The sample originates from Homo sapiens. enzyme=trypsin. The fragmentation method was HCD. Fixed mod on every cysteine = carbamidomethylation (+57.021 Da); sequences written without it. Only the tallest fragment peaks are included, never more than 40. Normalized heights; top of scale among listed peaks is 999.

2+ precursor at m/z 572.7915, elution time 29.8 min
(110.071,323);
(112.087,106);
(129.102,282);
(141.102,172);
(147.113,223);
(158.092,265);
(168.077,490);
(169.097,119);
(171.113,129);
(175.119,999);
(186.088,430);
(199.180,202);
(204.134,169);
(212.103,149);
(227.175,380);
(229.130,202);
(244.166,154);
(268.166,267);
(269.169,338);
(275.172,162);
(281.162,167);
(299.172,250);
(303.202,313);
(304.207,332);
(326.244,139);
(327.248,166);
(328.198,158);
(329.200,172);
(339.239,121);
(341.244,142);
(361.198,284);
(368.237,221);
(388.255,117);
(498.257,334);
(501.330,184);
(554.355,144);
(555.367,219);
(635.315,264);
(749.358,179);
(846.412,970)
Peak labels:
m/z 110.071: imm(H)
m/z 112.087: imm(R-NH3)
m/z 158.092: a2
m/z 168.077: b2-H2O
m/z 171.113: internal GL
m/z 175.119: y1
m/z 186.088: b2
m/z 212.103: internal PN
m/z 268.166: internal GLP
m/z 281.162: b3-H2O
m/z 299.172: b3
m/z 361.198: y2
m/z 498.257: y3
m/z 635.315: y4
m/z 749.358: y5
m/z 846.412: y6
Possible peptides:
1. QGLPNHHWR (prob. 0.99)
Chemical formula: C51H73N19O12
Organism: Homo sapiens
Measured neutral mass: 1143.568 Da